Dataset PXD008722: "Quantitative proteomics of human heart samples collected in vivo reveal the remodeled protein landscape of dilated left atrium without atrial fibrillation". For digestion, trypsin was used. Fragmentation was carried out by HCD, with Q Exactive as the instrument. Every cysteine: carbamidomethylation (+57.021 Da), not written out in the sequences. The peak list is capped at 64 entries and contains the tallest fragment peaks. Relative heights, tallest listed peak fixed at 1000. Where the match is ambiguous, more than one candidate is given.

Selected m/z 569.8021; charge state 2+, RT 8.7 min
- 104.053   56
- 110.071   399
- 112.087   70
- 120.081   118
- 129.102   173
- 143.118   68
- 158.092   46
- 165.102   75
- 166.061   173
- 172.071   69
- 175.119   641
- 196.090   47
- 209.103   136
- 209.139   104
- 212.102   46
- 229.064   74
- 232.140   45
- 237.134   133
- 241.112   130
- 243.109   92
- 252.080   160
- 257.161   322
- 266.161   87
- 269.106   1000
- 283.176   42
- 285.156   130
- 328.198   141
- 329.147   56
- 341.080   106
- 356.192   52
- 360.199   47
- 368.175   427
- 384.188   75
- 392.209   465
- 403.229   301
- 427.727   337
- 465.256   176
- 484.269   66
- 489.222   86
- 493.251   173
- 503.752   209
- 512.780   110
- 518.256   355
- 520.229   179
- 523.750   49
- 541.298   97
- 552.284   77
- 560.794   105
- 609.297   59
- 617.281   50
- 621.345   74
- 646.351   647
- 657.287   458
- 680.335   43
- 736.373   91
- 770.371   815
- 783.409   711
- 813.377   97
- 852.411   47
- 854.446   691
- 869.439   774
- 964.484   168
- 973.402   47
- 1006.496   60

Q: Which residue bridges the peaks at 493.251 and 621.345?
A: Spacing 128.094 -> lysine (K), residue mass 128.095.

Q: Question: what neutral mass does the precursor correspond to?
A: Computed: 1137.590 Da. Method: (m/z − 1.00728) × 2.

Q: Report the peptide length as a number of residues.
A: 11 residues in total.

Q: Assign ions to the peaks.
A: 783.409 (y6), 854.446 (y7), 646.351 (y5), 175.119 (y1), 392.209 (y6(2+)), 110.071 (Imm-H), 518.256 (y4), 427.727 (y7(2+)), 257.161 (a4), 403.229 (y3), 465.256 (a6), 493.251 (b6), 964.484 (b10), 328.198 (a5), 209.103 (AH internal), 285.156 (b4), 512.780 (y9(2+)), 560.794 (precursor-H2O(2+)), 736.373 (b8), 266.161 (HK internal), 621.345 (b7), 112.087 (Imm-R-NH3), 172.071 (b3), 484.269 (y8(2+)), 356.192 (b5), 158.092 (y1-NH3)

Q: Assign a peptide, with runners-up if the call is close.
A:
1) GGGIAHKDLDR (confidence 0.99)
Probable co-eluting peptide: MHVLHCQGR, charge 2, m/z 569.27; its peaks: 232.140 (y2), 269.106 (b2), 360.199 (y3), 368.175 (b3), 520.229 (y4), 657.287 (y5), 770.371 (y6), 869.439 (y7), 1006.496 (y8)